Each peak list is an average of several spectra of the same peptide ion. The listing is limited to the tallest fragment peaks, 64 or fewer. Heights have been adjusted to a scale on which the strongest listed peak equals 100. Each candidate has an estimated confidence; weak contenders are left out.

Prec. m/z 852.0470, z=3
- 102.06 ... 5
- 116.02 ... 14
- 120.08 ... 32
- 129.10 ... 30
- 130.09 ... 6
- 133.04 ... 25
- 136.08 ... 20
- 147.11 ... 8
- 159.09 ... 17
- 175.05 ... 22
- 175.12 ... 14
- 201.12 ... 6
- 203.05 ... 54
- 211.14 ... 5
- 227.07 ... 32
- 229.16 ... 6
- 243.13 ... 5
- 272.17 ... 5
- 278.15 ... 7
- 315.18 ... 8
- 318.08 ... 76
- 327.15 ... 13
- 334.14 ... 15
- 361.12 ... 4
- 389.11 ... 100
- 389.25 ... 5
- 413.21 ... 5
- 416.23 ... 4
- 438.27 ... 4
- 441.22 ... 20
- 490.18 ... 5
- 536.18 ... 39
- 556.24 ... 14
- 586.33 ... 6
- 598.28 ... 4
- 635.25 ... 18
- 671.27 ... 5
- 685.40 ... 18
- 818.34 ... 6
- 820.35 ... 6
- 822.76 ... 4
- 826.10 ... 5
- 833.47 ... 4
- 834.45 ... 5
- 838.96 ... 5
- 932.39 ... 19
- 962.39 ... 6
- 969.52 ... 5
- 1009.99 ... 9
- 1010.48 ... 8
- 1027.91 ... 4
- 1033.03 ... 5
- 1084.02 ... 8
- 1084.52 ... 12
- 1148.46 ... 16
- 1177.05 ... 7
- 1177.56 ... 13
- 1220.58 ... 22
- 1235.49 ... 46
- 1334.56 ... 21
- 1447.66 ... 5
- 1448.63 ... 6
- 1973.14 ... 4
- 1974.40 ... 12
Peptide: [Acetyl]-C[Carbamidomethyl]DAFVGTWKLVSSENFDDYMK
Conf.: confident
Close rivals: none close
Mods: acetylation on the N-terminus and carbamidomethylation on C1
Elemental formula: C114H164N26O37S2
Matched intensity: 72%
Cleavages seen: 15 of 20
From protein: Fatty acid-binding protein, adipocyte (FABP4, P15090)
Taxon: Homo sapiens
Annotated peaks:
- 102.06 ... 5 immonium E
- 116.02 ... 14 unknown
- 120.08 ... 32 immonium F
- 129.10 ... 30 y1-H2O
- 130.09 ... 6 y1-NH3
- 133.04 ... 25 immonium C(cam)
- 136.08 ... 20 immonium Y
- 147.11 ... 8 y1
- 159.09 ... 17 immonium W
- 175.05 ... 22 a1
- 175.12 ... 14 unknown
- 201.12 ... 6 unknown
- 203.05 ... 54 b1
- 211.14 ... 5 unknown
- 227.07 ... 32 unknown
- 229.16 ... 6 unknown
- 243.13 ... 5 unknown
- 272.17 ... 5 unknown
- 278.15 ... 7 y2
- 315.18 ... 8 int(WK)
- 318.08 ... 76 b2
- 327.15 ... 13 unknown
- 334.14 ... 15 int(DAF)
- 361.12 ... 4 a3
- 389.11 ... 100 b3
- 389.25 ... 5 unknown
- 413.21 ... 5 unknown
- 416.23 ... 4 int(TWK)
- 438.27 ... 4 unknown
- 441.22 ... 20 y3
- 490.18 ... 5 unknown
- 536.18 ... 39 b4
- 556.24 ... 14 y4
- 586.33 ... 6 unknown
- 598.28 ... 4 unknown
- 635.25 ... 18 b5
- 671.27 ... 5 y5
- 685.40 ... 18 unknown
- 818.34 ... 6 y6
- 820.35 ... 6 unknown
- 822.76 ... 4 unknown
- 826.10 ... 5 unknown
- 833.47 ... 4 unknown
- 834.45 ... 5 unknown
- 838.96 ... 5 unknown
- 932.39 ... 19 y7
- 962.39 ... 6 unknown
- 969.52 ... 5 unknown
- 1009.99 ... 9 y17^2
- 1010.48 ... 8 y17^2 13C
- 1027.91 ... 4 unknown
- 1033.03 ... 5 unknown
- 1084.02 ... 8 unknown
- 1084.52 ... 12 unknown
- 1148.46 ... 16 y9
- 1177.05 ... 7 unknown
- 1177.56 ... 13 unknown
- 1220.58 ... 22 b10
- 1235.49 ... 46 y10
- 1334.56 ... 21 y11
- 1447.66 ... 5 unknown
- 1448.63 ... 6 unknown
- 1973.14 ... 4 unknown
- 1974.40 ... 12 unknown

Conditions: Source organism: Homo sapiens. Tandem mass spectra were obtained by HCD.